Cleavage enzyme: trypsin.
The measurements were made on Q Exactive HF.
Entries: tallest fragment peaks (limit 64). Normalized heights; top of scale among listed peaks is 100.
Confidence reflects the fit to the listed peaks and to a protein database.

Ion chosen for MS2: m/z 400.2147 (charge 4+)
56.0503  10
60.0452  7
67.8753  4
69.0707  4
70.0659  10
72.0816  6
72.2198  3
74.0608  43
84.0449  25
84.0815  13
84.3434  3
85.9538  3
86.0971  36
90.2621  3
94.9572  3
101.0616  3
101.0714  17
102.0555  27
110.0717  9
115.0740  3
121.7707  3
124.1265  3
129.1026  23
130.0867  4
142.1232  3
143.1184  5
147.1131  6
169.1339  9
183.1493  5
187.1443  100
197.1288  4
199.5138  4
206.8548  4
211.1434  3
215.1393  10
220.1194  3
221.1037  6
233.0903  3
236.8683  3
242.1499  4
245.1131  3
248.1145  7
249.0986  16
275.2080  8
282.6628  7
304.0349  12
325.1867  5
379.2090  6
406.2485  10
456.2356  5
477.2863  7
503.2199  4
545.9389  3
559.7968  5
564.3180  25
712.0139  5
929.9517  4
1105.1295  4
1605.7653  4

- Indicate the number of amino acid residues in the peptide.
  14 amino acid residues.

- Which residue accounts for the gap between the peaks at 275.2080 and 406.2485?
  gap=131.0405; residue=methionine (M); residue mass=131.0405

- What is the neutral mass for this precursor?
  Result 1596.830 Da; calc: (m/z − 1.00728) × 4.

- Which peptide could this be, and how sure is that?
  * TIQHPLNTESAMKK, probability 99%

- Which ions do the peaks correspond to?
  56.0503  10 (?)
60.0452  7 (imm S)
67.8753  4 (?)
69.0707  4 (?)
70.0659  10 (imm P)
72.0816  6 (?)
72.2198  3 (?)
74.0608  43 (y1^2)
84.0449  25 (imm E-18)
84.0815  13 (imm K-17)
84.3434  3 (?)
85.9538  3 (?)
86.0971  36 (imm L/I)
90.2621  3 (?)
94.9572  3 (?)
101.0616  3 (?)
101.0714  17 (imm Q)
102.0555  27 (imm E)
110.0717  9 (imm H)
115.0740  3 (?)
121.7707  3 (?)
124.1265  3 (?)
129.1026  23 (y1-18)
130.0867  4 (y1-17)
142.1232  3 (?)
143.1184  5 (?)
147.1131  6 (y1)
169.1339  9 (?)
183.1493  5 (internal PL-28)
187.1443  100 (a2)
197.1288  4 (b2-18)
199.5138  4 (?)
206.8548  4 (?)
211.1434  3 (internal PL)
215.1393  10 (b2)
220.1194  3 (?)
221.1037  6 (?)
233.0903  3 (?)
236.8683  3 (?)
242.1499  4 (internal IQ)
245.1131  3 (?)
248.1145  7 (?)
249.0986  16 (?)
275.2080  8 (y2)
282.6628  7 (y5^2)
304.0349  12 (?)
325.1867  5 (b3-18)
379.2090  6 (internal IQH)
406.2485  10 (y3)
456.2356  5 (?)
477.2863  7 (y4)
503.2199  4 (?)
545.9389  3 (?)
559.7968  5 (y10^2)
564.3180  25 (y5)
712.0139  5 (?)
929.9517  4 (?)
1105.1295  4 (?)
1605.7653  4 (?)

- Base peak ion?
  m/z 187.1443 = a2; the first 2 residues (TI), charge 1+, minus CO.

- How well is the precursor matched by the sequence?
  The m/z calculates to 400.2146, so the error is +0.2 ppm.

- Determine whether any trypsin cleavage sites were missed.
  1 found, after K13.